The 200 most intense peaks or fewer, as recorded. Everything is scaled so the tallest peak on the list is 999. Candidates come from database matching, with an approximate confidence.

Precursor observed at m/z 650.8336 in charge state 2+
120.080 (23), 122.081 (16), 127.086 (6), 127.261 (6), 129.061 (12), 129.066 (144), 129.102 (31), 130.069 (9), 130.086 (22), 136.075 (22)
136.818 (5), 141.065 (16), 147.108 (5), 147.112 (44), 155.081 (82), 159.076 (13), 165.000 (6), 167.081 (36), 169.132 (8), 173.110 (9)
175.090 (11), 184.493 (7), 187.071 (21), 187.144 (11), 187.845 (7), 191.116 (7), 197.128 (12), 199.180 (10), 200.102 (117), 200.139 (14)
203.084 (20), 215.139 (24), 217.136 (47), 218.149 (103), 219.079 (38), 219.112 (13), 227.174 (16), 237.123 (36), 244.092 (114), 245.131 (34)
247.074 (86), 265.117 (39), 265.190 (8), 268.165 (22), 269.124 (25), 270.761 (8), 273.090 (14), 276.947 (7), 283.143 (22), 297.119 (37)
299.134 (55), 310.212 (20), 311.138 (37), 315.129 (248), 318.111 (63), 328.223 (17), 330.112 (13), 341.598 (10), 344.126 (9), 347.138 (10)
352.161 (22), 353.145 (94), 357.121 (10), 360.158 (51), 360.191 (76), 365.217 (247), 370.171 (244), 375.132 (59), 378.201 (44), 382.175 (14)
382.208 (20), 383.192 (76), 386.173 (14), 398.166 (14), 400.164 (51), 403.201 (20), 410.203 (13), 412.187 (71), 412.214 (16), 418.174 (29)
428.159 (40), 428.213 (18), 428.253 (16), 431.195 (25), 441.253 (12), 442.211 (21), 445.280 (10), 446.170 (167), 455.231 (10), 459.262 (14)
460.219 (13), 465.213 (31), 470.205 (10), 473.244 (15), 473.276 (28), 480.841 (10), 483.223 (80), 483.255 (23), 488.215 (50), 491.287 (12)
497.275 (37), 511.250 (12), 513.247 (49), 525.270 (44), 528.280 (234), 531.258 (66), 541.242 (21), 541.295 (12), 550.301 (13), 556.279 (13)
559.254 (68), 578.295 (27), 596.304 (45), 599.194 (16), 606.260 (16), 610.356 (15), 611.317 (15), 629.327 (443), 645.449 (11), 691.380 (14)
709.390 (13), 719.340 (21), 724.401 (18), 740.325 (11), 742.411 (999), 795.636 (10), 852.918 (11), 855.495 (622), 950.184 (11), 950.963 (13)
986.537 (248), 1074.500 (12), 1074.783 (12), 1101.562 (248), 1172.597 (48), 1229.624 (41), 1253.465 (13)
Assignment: AGADMIITYFAK - very high, 99%
Chemical formula: C60H93N13O17S
Calculated monoisotopic mass: 1299.6533 Da
Precursor mass error: -0.5 ppm
Matched intensity: 77%
From protein: Delta-aminolevulinic acid dehydratase (hemB, P64333)
Matched peaks: 120.080 is imm(F), 129.066 is b2, 129.102 is y1-H2O, 130.069 is b2 isotope, 130.086 is y1-NH3, 136.075 is imm(Y), 147.112 is y1, 159.076 is int. AD-CO, 187.071 is int. AD, 187.144 is int. IT-CO, 191.116 is int. FA-CO, 197.128 is int. IT-H2O, 199.180 is int. II-CO, 200.102 is b3, 200.139 is y2-H2O, 215.139 is int. IT, 217.136 is int. MI-CO, 218.149 is y2, 219.079 is int. DM-CO, 219.112 is int. FA, 227.174 is int. II, 237.123 is int. TY-CO, 244.092 is int. GAD, 245.131 is int. MI, 247.074 is int. DM, 265.117 is int. TY, 283.143 is int. YF-CO, 297.119 is b4-H2O, 310.212 is int. IIT-H2O, 311.138 is int. YF, 315.129 is b4, 318.111 is int. ADM, 328.223 is int. IIT, 360.158 is int. DMI, 360.191 is int. ITY-H2O, 365.217 is y3, 375.132 is int. GADM, 378.201 is int. ITY, 382.175 is int. YFA, 412.187 is int. TYF, 418.174 is a5, 428.159 is b5-H2O, 428.253 is y7^2, 431.195 is int. ADMI, 446.170 is b5, 459.262 is int. MIIT, 473.244 is int. DMII, 483.223 is int. TYFA, 491.287 is int. IITY, 511.250 is y4-NH3, 525.270 is int. ITYF, 528.280 is y4, 531.258 is a6, 541.242 is b6-H2O, 559.254 is b6, 578.295 is y10-NH3^2, 611.317 is y5-H2O, 629.327 is y5, 724.401 is y6-H2O, 742.411 is y6, 855.495 is y7, 986.537 is y8, 1101.562 is y9, 1172.597 is y10, 1229.624 is y11

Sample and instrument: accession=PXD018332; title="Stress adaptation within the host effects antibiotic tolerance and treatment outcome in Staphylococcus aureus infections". The sample under study is from Staphylococcus aureus. Insoluble protein fraction digested with trypsin by microwave-assisted digestion (60°C, 30 min), dried, dissolved in 0.1% formic acid; nanoAcquity UPLC coupled to Q Exactive, HCD fragmentation. Sample details: extract: insoluble protein fraction, trypsin digest. Cleavage enzyme: trypsin. The mass spectrometer was Q Exactive.